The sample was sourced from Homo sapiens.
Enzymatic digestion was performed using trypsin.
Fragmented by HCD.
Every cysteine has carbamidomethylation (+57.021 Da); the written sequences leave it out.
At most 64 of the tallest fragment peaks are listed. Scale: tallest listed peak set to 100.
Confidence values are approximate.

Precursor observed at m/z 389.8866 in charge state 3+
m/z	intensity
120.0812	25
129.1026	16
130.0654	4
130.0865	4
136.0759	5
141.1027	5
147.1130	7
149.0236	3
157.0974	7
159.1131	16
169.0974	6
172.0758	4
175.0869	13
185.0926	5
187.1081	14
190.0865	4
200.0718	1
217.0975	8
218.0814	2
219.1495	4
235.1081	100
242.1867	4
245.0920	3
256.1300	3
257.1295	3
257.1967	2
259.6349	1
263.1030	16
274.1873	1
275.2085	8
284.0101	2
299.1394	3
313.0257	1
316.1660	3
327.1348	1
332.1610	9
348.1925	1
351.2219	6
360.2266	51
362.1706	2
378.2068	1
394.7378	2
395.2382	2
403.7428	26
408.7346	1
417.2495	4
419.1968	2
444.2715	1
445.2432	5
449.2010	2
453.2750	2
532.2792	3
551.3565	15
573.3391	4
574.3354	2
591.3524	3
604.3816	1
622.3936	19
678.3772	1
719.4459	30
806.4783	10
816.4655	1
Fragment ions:
147.1130	y1 +K
275.2085	y2 +K
551.3565	y4 +YL
622.3936	y5 +A
719.4459	y6 +P
360.2266	y6++
806.4783	y7 +S
403.7428	y7++
453.2750	y8++ +V
263.1030	b2 +DF
362.1706	b3 +V
449.2010	b4 +S
129.1026	y1-H2O
130.0865	y1-NH3
257.1967	y2-H2O
394.7378	y7-H2O++
444.2715	y8-H2O++
245.0920	b2-H2O
235.1081	a2
141.1027	internal-PA-CO
157.0974	internal-SP-CO
159.1131	internal-VS-CO
169.0974	internal-PA
185.0926	internal-SP
187.1081	internal-VS
242.1867	internal-LK
256.1300	internal-SPA
332.1610	internal-PAY
348.1925	internal-AYL
445.2432	internal-PAYL
573.3391	internal-PAYLK
120.0812	immonium F
136.0759	immonium Y
395.2382	y7-H2O++ 13C
Possible peptides:
* DFVSPAYLKK - 99%
PTMs: none; Molecular formula: C56H86N12O15; Mass error: +3.8 ppm; Share of listed intensity explained: 84%; Observed mass: 1166.638 Da; Residues whose order the peaks leave open: D1-F2, Y7-L8